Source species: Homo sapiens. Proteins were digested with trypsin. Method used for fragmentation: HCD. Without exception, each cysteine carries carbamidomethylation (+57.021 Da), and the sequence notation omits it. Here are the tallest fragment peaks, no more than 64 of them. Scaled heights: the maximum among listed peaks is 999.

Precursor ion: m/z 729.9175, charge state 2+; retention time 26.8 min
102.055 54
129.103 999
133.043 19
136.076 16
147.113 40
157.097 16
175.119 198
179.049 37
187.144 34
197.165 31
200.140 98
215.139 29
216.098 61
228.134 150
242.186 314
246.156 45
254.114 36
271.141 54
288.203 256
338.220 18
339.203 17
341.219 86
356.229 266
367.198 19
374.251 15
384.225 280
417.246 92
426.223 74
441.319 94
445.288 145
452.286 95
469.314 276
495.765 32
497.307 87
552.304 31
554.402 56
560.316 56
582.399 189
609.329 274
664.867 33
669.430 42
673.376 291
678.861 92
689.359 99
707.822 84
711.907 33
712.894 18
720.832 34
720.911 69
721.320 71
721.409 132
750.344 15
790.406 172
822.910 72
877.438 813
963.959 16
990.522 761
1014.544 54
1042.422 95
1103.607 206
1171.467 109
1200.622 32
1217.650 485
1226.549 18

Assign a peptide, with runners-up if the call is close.
IKNIISTEDAKAR, probability 99%

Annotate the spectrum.
- 102.055: Imm-E
- 175.119: y(1)
- 200.140: internal AK
- 228.134: internal NI
- 242.186: b(2)
- 246.156: y(2)
- 338.220: b(3)-H2O
- 339.203: b(3)-NH3
- 341.219: internal NII
- 356.229: b(3)
- 374.251: y(3)
- 441.319: a(4)
- 445.288: y(4)
- 452.286: b(4)-NH3
- 469.314: b(4)
- 495.765: y(9)++
- 552.304: y(10)++
- 554.402: a(5)
- 560.316: y(5)
- 582.399: b(5)
- 609.329: y(11)++
- 664.867: y(12)-NH3++
- 669.430: b(6)
- 673.376: y(12)++
- 689.359: y(6)
- 720.911: p-H2O++
- 721.409: p-NH3++
- 790.406: y(7)
- 877.438: y(8)
- 990.522: y(9)
- 1014.544: b(9)
- 1103.607: y(10)
- 1200.622: y(11)-NH3
- 1217.650: y(11)

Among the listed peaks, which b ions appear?
b2, b3, b4, b5, b6 and b9.